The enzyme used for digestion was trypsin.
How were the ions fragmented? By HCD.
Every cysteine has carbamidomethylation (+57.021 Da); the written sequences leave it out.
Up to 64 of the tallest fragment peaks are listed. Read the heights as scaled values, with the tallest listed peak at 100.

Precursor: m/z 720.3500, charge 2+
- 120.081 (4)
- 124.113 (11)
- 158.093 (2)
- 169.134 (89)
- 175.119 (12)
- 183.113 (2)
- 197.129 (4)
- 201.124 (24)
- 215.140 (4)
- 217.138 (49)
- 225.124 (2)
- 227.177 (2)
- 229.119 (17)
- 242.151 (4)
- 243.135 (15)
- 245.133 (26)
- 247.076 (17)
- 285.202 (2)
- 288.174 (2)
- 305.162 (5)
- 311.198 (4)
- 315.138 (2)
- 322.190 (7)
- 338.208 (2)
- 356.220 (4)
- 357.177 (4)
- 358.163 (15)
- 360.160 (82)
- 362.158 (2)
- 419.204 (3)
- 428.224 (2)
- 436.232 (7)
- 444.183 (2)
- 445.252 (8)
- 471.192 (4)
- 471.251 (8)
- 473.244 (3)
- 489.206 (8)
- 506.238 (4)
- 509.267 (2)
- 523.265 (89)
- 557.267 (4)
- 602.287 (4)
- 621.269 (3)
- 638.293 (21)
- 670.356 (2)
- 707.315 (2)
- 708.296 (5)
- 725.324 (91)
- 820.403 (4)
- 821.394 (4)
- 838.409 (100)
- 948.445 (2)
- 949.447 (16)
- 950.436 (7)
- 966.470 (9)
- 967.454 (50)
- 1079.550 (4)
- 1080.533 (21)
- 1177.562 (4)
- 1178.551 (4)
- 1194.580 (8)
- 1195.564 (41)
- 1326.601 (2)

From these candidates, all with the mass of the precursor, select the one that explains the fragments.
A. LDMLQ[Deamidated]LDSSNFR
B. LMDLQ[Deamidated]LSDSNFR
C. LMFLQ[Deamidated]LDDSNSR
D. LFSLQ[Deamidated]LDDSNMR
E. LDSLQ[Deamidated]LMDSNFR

B; LMDLQ[Deamidated]LSDSNFR. Matched b and y ions stand at 13 for A, 15 for B, 5 for C, 2 for D and 8 for E.

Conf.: secure, 99%
Interpreted peaks: 120.081: immonium F; 158.093: y1-NH3; 175.119: y1; 183.113: int(LS-H2O); 201.124: int(LS); 215.140: int(LQ[Deamidated]-CO); 217.138: a2; 229.119: int(DL); 243.135: int(LQ[Deamidated]); 245.133: b2; 247.076: int(MD); 305.162: y2-NH3; 322.190: y2; 356.220: int(LQ[Deamidated]L); 358.163: int(DLQ[Deamidated]); 360.160: b3; 419.204: y3-NH3; 436.232: y3; 445.252: a4; 473.244: b4; 489.206: int(MDLQ[Deamidated]); 506.238: y4-NH3; 523.265: y4; 602.287: b5; 621.269: y5-NH3; 638.293: y5; 707.315: y6-H2O; 708.296: y6-NH3; 725.324: y6; 820.403: y7-H2O; 838.409: y7; 949.447: y8-H2O; 967.454: y8; 1080.533: y9; 1177.562: y10-H2O; 1195.564: y10; 1326.601: y11